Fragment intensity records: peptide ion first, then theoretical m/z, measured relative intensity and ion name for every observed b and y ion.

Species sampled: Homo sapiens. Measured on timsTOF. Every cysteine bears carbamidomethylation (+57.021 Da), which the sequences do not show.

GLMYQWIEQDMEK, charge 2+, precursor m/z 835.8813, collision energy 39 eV
- 276.155 | 296 <y2>;
- 302.153 | 161 <b3>;
- 407.196 | 155 <y3>;
- 465.217 | 128 <b4>;
- 522.223 | 131 <y4>;
- 593.275 | 176 <b5>;
- 650.281 | 178 <y5>;
- 779.324 | 520 <y6>;
- 779.354 | 170 <b6>;
- 892.408 | 494 <y7>;
- 892.439 | 165 <b7>;
- 1021.481 | 198 <b8>;
- 1078.487 | 999 <y8>;
- 1149.540 | 70 <b9>;
- 1206.546 | 285 <y9>;
- 1369.609 | 146 <y10>;
- 1500.650 | 65 <y11>

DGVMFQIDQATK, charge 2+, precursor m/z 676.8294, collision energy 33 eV
- 248.160 | 799 <y2>;
- 272.124 | 587 <b3>;
- 403.165 | 999 <b4>;
- 447.256 | 575 <y4>;
- 562.283 | 381 <y5>;
- 675.367 | 887 <y6>;
- 678.292 | 580 <b6>;
- 803.426 | 737 <y7>;
- 906.403 | 518 <b8>;
- 950.494 | 955 <y8>;
- 1081.535 | 500 <y9>

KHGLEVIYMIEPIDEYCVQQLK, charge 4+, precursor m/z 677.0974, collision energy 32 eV
- 388.210 | 320 <y6++>;
- 388.255 | 263 <y3>;
- 389.235 | 257 <b7++>;
- 470.766 | 410 <b8++>;
- 516.314 | 276 <y4>;
- 536.286 | 138 <b9++>;
- 565.309 | 182 <b5>;
- 592.828 | 298 <b10++>;
- 615.382 | 263 <y5>;
- 657.350 | 298 <b11++>;
- 664.378 | 276 <b6>;
- 696.845 | 335 <y11++>;
- 705.876 | 269 <b12++>;
- 775.413 | 999 <y6>;
- 777.462 | 169 <b7>;
- 819.932 | 310 <b14++>;
- 884.453 | 332 <b15++>;
- 938.476 | 241 <y7>;
- 940.525 | 229 <b8>;
- 1046.000 | 250 <b17++>;
- 1067.519 | 335 <y8>;
- 1071.566 | 216 <b9>;
- 1095.534 | 269 <b18++>;
- 1182.546 | 182 <y9>;
- 1184.650 | 266 <b10>;
- 1295.630 | 276 <y10>;
- 1313.692 | 110 <b11>

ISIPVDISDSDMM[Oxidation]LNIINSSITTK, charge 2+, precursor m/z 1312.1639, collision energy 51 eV
- 349.208 | 567 <y3>;
- 510.329 | 431 <b5>;
- 549.324 | 616 <y5>;
- 625.356 | 431 <b6>;
- 636.356 | 671 <y6>;
- 750.399 | 519 <y7>;
- 825.472 | 807 <b8>;
- 863.483 | 272 <y8>;
- 940.499 | 264 <b9>;
- 1090.610 | 464 <y10>;
- 1142.558 | 440 <b11>;
- 1203.694 | 376 <y11>;
- 1350.730 | 384 <y12>;
- 1420.633 | 999 <b13>;
- 1647.760 | 400 <b15>

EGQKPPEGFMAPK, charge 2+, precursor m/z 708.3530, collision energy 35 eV
- 244.166 | 576 <y2>;
- 315.130 | 414 <b3>;
- 315.203 | 792 <y3>;
- 443.225 | 621 <b4>;
- 637.330 | 999 <b6>;
- 650.333 | 531 <y6>;
- 766.373 | 288 <b7>;
- 779.376 | 792 <y7>;
- 876.428 | 432 <y8>;
- 970.463 | 513 <b9>;
- 973.481 | 396 <y9>;
- 1101.576 | 252 <y10>;
- 1172.541 | 414 <b11>

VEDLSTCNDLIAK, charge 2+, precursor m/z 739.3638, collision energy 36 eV
- 218.150 | 285 <y2>;
- 229.118 | 230 <b2>;
- 331.234 | 246 <y3>;
- 344.145 | 827 <b3>;
- 444.318 | 181 <y4>;
- 457.229 | 298 <b4>;
- 544.261 | 131 <b5>;
- 559.345 | 222 <y5>;
- 645.309 | 153 <b6>;
- 673.388 | 178 <y6>;
- 833.419 | 424 <y7>;
- 934.466 | 835 <y8>;
- 1021.498 | 999 <y9>;
- 1034.410 | 137 <b9>;
- 1134.582 | 79 <y10>;
- 1249.609 | 266 <y11>;
- 1260.578 | 216 <b11>;
- 1378.652 | 211 <y12>

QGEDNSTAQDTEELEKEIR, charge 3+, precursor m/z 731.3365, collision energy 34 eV
- 288.203 | 392 <y2>;
- 315.130 | 306 <b3>;
- 417.246 | 489 <y3>;
- 430.157 | 601 <b4>;
- 523.280 | 693 <y8++>;
- 545.341 | 265 <y4>;
- 573.804 | 382 <y9++>;
- 631.232 | 408 <b6>;
- 631.317 | 560 <y10++>;
- 674.383 | 428 <y5>;
- 695.346 | 647 <y11++>;
- 730.865 | 438 <y12++>;
- 781.389 | 494 <y13++>;
- 787.467 | 306 <y6>;
- 803.317 | 245 <b8>;
- 824.905 | 433 <y14++>;
- 881.926 | 520 <y15++>;
- 916.510 | 984 <y7>;
- 931.375 | 158 <b9>;
- 939.440 | 449 <y16++>;
- 1003.961 | 290 <y17++>;
- 1032.472 | 999 <y18++>;
- 1045.552 | 194 <y8>;
- 1046.402 | 189 <b10>;
- 1146.600 | 285 <y9>;
- 1261.627 | 143 <y10>;
- 1405.535 | 148 <b13>;
- 1460.723 | 173 <y12>;
- 1518.619 | 336 <b14>

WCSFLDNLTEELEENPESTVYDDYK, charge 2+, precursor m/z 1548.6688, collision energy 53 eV
- 425.203 | 474 <y3>;
- 540.230 | 731 <y4>;
- 703.293 | 999 <y5>;
- 809.329 | 639 <b6>;
- 923.372 | 443 <b7>;
- 1119.484 | 814 <y9>;
- 1216.537 | 402 <y10>;
- 1330.580 | 577 <y11>

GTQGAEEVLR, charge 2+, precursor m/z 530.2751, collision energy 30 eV
- 287.135 | 45 <b3>;
- 288.203 | 110 <y2>;
- 344.156 | 40 <b4>;
- 387.271 | 184 <y3>;
- 415.194 | 52 <b5>;
- 516.314 | 225 <y4>;
- 544.236 | 23 <b6>;
- 645.357 | 455 <y5>;
- 673.279 | 41 <b7>;
- 716.394 | 93 <y6>;
- 772.347 | 24 <b8>;
- 773.415 | 999 <y7>;
- 885.431 | 27 <b9>;
- 901.474 | 122 <y8>

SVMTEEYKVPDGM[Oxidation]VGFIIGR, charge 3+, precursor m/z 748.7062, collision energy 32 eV
- 232.140 | 465 <y2>;
- 419.196 | 361 <b4>;
- 589.305 | 999 <y11++>;
- 605.377 | 458 <y5>;
- 662.398 | 860 <y6>;
- 742.326 | 444 <b13++>;
- 761.467 | 416 <y7>;
- 848.940 | 493 <y15++>;
- 913.461 | 652 <y16++>;
- 963.985 | 548 <y17++>;
- 965.524 | 624 <y9>;
- 1177.603 | 395 <y11>;
- 1276.672 | 825 <y12>;
- 1279.588 | 312 <b11>

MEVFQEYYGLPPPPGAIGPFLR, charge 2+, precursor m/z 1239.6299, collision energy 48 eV
- 360.159 | 834 <b3>;
- 532.324 | 331 <y4>;
- 589.346 | 693 <y5>;
- 635.286 | 270 <b5>;
- 764.328 | 300 <b6>;
- 927.392 | 460 <b7>;
- 927.541 | 337 <y9>;
- 1024.594 | 999 <y10>;
- 1090.455 | 717 <b8>;
- 1121.647 | 472 <y11>;
- 1147.476 | 509 <b9>;
- 1218.699 | 882 <y12>;
- 1260.561 | 196 <b10>;
- 1331.783 | 319 <y13>;
- 1357.613 | 233 <b11>;
- 1388.805 | 484 <y14>

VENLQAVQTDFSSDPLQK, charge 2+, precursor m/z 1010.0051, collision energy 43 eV
- 343.161 | 597 <b3>;
- 456.245 | 323 <b4>;
- 485.308 | 999 <y4>;
- 584.304 | 244 <b5>;
- 600.335 | 403 <y5>;
- 655.341 | 373 <b6>;
- 687.367 | 398 <y6>;
- 754.409 | 348 <b7>;
- 774.399 | 740 <y7>;
- 882.468 | 994 <b8>;
- 921.468 | 159 <y8>;
- 983.516 | 428 <b9>;
- 1036.495 | 422 <y9>;
- 1098.543 | 457 <b10>;
- 1137.542 | 760 <y10>;
- 1245.611 | 174 <b11>;
- 1265.601 | 557 <y11>;
- 1364.669 | 343 <y12>;
- 1419.675 | 268 <b13>;
- 1435.706 | 144 <y13>;
- 1534.702 | 348 <b14>;
- 1563.765 | 174 <y14>

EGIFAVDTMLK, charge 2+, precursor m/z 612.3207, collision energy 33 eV
- 300.155 | 179 <b3>;
- 391.237 | 269 <y3>;
- 447.224 | 59 <b4>;
- 492.285 | 196 <y4>;
- 518.261 | 110 <b5>;
- 607.312 | 238 <y5>;
- 617.329 | 123 <b6>;
- 706.380 | 999 <y6>;
- 777.417 | 637 <y7>;
- 833.404 | 101 <b8>;
- 924.486 | 611 <y8>;
- 964.444 | 86 <b9>;
- 1037.570 | 126 <y9>;
- 1094.591 | 77 <y10>

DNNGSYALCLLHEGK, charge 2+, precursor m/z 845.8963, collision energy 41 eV
- 333.177 | 514 <y3>;
- 344.120 | 899 <b3>;
- 401.142 | 999 <b4>;
- 470.236 | 692 <y4>;
- 488.174 | 400 <b5>;
- 583.320 | 400 <y5>;
- 696.404 | 628 <y6>;
- 722.274 | 207 <b7>;
- 835.358 | 400 <b8>;
- 856.435 | 492 <y7>;
- 969.519 | 350 <y8>;
- 1040.556 | 913 <y9>;
- 1108.473 | 207 <b10>;
- 1203.619 | 706 <y10>;
- 1221.557 | 350 <b11>;
- 1290.651 | 314 <y11>;
- 1347.673 | 328 <y12>;
- 1487.658 | 585 <b13>